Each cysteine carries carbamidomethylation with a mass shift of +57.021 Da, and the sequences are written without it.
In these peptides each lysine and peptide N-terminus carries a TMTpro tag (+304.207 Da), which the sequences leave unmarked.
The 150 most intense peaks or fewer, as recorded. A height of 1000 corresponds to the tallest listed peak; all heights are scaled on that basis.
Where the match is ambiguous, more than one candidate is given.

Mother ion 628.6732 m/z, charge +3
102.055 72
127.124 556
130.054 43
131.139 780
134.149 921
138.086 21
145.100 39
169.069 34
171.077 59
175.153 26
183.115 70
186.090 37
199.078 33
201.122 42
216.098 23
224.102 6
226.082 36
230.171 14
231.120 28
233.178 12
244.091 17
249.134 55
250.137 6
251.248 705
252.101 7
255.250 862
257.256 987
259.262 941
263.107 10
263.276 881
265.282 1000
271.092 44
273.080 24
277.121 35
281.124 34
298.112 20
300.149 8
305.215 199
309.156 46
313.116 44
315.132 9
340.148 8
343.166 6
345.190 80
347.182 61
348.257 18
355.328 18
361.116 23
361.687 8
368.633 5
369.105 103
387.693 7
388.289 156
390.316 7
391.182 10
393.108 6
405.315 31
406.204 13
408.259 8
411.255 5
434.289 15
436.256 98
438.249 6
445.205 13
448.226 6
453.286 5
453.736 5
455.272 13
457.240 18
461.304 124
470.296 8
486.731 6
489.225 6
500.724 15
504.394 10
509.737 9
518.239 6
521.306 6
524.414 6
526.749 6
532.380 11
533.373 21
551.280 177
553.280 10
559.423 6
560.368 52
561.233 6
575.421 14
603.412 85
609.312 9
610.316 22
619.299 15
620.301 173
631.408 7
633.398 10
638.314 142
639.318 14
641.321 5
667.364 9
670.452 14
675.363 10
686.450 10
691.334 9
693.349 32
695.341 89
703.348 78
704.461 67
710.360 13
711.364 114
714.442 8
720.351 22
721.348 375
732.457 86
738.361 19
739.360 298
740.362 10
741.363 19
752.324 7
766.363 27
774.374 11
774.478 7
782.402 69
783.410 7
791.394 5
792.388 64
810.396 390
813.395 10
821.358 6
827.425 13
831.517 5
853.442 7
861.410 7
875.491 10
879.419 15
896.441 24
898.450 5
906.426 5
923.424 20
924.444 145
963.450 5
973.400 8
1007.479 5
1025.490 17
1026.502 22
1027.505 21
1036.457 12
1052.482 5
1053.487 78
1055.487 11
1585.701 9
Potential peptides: none found
Measured neutral mass: 1882.998 Da

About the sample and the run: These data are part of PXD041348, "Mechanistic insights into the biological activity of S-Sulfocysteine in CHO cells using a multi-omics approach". Sample source (organism): Cricetulus griseus. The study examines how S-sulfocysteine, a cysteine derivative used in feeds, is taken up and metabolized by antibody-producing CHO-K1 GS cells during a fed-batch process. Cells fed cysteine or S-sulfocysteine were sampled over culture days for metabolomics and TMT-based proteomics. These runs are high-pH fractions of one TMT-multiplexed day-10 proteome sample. Conditions of this sample: run type: fraction series; strain: CHO-K1 GS; material: cells; extract: tryptic peptides, high pH reversed-phase fraction; fraction: fraction 2. The proteins had been digested by trypsin. Source instrument: timsTOF Pro.